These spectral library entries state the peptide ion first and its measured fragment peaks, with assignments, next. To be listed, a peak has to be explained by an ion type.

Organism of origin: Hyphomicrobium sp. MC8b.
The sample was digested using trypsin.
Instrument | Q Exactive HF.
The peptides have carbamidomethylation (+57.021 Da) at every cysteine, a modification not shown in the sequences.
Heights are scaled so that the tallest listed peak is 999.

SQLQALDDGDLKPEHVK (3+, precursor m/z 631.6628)
147.112 139 y1
157.133 160 internal-AL-CO
172.107 35 internal-QA-CO
185.128 84 internal-AL
188.103 30 a2
198.087 38 b2-H2O
199.071 161 b2-NH3
200.103 42 internal-QA
209.140 50 internal-HV-CO
216.098 999 b2
229.117 37 internal-LD
237.134 108 internal-HV
242.150 339 internal-QL
246.180 45 y2
286.138 33 internal-GDL
288.081 89 internal-DDG
311.169 29 b3-H2O
313.188 238 internal-LQA
329.181 89 b3
364.160 150 internal-PEH
383.239 153 y3
403.109 118 internal-DDGD
463.230 163 internal-PEHV
511.781 46 y9²⁺
591.323 44 y5-H2O
609.337 655 y5
626.807 42 y11²⁺
718.875 37 y13²⁺
737.428 132 y6
850.512 147 y7
1022.558 106 y9
1137.594 85 y10
1252.609 159 y11
1365.687 44 y12
1436.716 43 y13
Assignment confidence: very high

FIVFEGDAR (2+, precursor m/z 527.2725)
86.097 648 imm(L/I)
112.087 13 imm(R-NH3)
120.081 999 imm(F)
158.092 43 y1-NH3
175.119 152 y1
219.149 111 internal-VF-CO
229.130 47 y2-NH3
233.165 959 a2
246.156 819 y2
247.144 50 internal-VF
249.124 22 internal-FE-CO
261.160 352 b2
277.119 63 internal-FE
302.098 13 internal-EGD
401.177 18 y4-NH3
418.204 157 y4
449.169 20 internal-FEGD
547.247 153 y5
677.285 16 y6-NH3
694.315 311 y6
793.383 514 y7
906.468 17 y8
Assignment confidence: very high